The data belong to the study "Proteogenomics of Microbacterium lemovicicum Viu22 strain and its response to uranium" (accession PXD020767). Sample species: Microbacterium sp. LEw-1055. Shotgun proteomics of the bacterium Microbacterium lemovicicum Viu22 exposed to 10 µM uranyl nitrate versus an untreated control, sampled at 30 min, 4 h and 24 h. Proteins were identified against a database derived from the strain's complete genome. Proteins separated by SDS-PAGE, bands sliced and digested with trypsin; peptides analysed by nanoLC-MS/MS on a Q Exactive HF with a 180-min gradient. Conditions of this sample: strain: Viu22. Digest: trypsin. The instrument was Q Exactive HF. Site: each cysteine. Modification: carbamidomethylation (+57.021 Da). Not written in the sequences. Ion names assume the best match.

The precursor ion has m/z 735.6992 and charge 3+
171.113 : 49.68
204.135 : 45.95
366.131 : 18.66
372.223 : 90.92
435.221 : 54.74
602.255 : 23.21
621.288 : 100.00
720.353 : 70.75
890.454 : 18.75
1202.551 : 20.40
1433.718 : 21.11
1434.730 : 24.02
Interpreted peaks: 171.113 = b2, 204.135 = y2, 366.131 = int. SYD, 435.221 = y5, 621.288 = y7, 720.353 = y8, 890.454 = y10, 1202.551 = b11, 1433.718 = y15, 1434.730 = y15 13C
Peptide call: GISYDVHPGEFLGIVGESGSGK (fairly confident, 90%)
Theoretical neutral mass: 2204.0750 Da
Bonds covered: 8 of 21
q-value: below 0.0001
Precursor neutral mass: 2204.076 Da
Order not fixed by the main ion series: G1-I2, S3-H7, P8-F11, G13-I14, G16-E17, S18-S20, G21-K22